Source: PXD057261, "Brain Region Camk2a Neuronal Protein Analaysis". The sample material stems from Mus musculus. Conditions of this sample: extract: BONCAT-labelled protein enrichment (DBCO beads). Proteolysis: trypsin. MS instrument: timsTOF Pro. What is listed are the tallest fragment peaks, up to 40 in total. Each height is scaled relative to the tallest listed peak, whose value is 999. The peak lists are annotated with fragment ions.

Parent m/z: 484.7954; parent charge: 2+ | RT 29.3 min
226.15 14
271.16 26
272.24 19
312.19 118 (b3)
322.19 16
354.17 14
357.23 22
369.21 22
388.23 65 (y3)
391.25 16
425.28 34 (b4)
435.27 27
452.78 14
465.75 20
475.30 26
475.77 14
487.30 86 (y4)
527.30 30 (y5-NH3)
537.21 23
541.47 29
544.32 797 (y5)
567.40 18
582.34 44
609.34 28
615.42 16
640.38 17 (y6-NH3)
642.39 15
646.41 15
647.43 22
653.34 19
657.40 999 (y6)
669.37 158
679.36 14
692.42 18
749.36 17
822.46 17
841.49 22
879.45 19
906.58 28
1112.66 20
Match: (fo)-LGIIGVVNR
Assignment confidence: 0.85
Alternative assignments: another sequence or form - 0.15
Mods: formylation on the N-terminus; Formula: C43H77N13O12; Mass error: -5.4 ppm; Share of listed intensity explained: 73%; Backbone bonds with an ion: 4 of 8; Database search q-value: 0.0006; From protein: Dynamin-1-like protein (Dnm1l, Q8K1M6); Protein positions: 239-247; Taxon: Mus musculus; Neutral mass: 967.576 Da; Stretches of unproven order: L1-I3, V7-R9